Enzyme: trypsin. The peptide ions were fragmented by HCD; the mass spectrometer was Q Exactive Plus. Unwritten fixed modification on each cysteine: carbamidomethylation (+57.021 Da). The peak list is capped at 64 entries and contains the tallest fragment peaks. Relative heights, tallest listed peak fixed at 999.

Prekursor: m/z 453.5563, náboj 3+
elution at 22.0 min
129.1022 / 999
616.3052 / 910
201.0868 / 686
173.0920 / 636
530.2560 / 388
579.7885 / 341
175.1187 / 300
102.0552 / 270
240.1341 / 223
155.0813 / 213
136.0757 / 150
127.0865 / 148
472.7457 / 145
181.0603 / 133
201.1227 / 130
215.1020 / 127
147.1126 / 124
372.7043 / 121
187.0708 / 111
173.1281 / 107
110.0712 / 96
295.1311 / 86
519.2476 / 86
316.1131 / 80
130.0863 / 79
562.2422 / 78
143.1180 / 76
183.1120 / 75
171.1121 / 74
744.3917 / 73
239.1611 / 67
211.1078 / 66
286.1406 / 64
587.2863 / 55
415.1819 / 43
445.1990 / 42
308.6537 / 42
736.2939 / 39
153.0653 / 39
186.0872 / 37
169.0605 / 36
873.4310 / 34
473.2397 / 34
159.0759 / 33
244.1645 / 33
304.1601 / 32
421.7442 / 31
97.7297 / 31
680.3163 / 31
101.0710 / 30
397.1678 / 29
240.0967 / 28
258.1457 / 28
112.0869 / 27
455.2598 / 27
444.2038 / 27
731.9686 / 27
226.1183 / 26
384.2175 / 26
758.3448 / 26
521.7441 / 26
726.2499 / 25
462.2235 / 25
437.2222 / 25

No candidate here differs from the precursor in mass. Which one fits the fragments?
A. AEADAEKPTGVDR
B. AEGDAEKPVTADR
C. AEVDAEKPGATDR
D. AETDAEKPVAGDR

The answer is C. Matches among the b and y ions: 3 for A, 4 for B, 14 for C and 3 for D.

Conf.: near certain
Assigned peaks:
y1	175.1187
y4	462.2235
y5	519.2476
y6	616.3052
y6^2+	308.6537
y7	744.3917
y7^2+	372.7043
y8	873.4310
y8^2+	437.2222
y9^2+	472.7457
y10^2+	530.2560
y11^2+	579.7885
b2	201.0868
b4	415.1819
y4-NH3	445.1990
y10-NH3^2+	521.7441
b4-H2O	397.1678
a2	173.0920
PG-CO internal	127.0865
PG internal	155.0813
DA-CO internal	159.0759
DA internal	187.0708
VD internal	215.1020
PGA internal	226.1183
EK-H2O internal	240.1341
EK internal	258.1457
VDA internal	286.1406
DAE internal	316.1131
immonium E	102.0552
immonium R-NH3	112.0869